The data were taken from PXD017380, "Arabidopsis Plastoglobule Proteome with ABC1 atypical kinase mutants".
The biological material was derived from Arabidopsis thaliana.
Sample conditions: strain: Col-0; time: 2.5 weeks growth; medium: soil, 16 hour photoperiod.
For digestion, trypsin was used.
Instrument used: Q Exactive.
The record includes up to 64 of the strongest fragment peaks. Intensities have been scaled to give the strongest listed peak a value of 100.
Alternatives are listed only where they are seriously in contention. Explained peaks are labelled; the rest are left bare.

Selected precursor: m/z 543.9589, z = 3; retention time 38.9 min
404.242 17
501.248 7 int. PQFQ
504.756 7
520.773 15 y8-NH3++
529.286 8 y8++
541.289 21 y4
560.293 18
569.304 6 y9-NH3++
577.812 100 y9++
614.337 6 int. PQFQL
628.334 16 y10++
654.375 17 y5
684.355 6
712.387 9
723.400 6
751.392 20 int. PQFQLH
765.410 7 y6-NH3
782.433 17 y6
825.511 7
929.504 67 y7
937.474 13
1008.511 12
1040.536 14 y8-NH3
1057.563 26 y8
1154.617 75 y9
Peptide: NIFTPQFQLHWAK (99%)
Modifications: none
Formula: C79H112N20O18
Theoretical neutral mass: 1628.8463 Da
Intensity explained: 81%
Backbone bonds with an ion: 7 of 12
Measured neutral mass: 1628.855 Da